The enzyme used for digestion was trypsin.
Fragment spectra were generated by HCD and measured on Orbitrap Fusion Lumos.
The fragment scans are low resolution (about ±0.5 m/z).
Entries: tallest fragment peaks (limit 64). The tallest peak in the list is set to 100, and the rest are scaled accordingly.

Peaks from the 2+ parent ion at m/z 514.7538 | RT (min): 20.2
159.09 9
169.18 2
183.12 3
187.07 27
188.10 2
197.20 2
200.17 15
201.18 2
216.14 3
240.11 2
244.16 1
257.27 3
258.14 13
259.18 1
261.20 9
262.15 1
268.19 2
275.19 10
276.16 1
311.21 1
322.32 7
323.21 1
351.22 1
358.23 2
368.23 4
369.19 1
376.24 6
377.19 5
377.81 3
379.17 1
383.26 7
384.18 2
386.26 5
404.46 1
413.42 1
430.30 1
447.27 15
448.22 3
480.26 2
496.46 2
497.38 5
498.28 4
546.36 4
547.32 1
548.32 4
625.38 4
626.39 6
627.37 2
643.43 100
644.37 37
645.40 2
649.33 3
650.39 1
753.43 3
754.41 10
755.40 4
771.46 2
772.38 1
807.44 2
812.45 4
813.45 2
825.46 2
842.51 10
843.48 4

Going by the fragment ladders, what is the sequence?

Precursor m/z 514.7538 at 2+ works out to 1027.493 Da neutral mass.

y series, read from the C-terminus, beginning at water plus a proton (19.018):
y2 261.20: +242.18 = a mass that would fit E + L/I, or K/Q + N
y3 376.24: +115.04 = D
y4 447.27: +71.03 = A
y5 546.36: +99.09 = V
y6 643.43: +97.07 = P
y7 771.46: +128.03 = K/Q
y8 842.51: +71.05 = A
How far from the last y ion to MH+? 185.99 = a mass that would fit W, or A + D, or E + G, or S + V

Starting from a proton (1.007), the b series reads from the N-terminus:
b 187.07: +186.06 = a mass that would fit W, or A + D, or E + G, or S + V
b 258.14: +71.07 = A
b 386.26: +128.12 = K/Q

Partial sequence: (186.06 Da)A(K/Q)PVAD(242.18 Da).

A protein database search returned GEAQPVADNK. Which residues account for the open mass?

186.06: GE, 186.064 by calculation
242.18: NK, 242.138 by calculation
Peptide mass: 1027.493 Da (calculated).

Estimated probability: 99%
Labelled peaks: a2+ at 159.09, b2+ at 187.07, b3+ at 258.14, y2+ at 261.20, y6++ at 322.32, b4-H2O+ at 368.23, y3+ at 376.24, b4+ at 386.26, y4+ at 447.27, y4+ M+1 at 448.22, y5+ at 546.36, y5+ M+1 at 547.32, y6-NH3+ at 626.39, y6-NH3+ M+1 at 627.37, y6+ at 643.43, y6+ M+1 at 644.37, y7-H2O+ at 753.43, y7-NH3+ at 754.41, y7-NH3+ M+1 at 755.40, y7+ at 771.46, y7+ M+1 at 772.38, y8+ at 842.51, y8+ M+1 at 843.48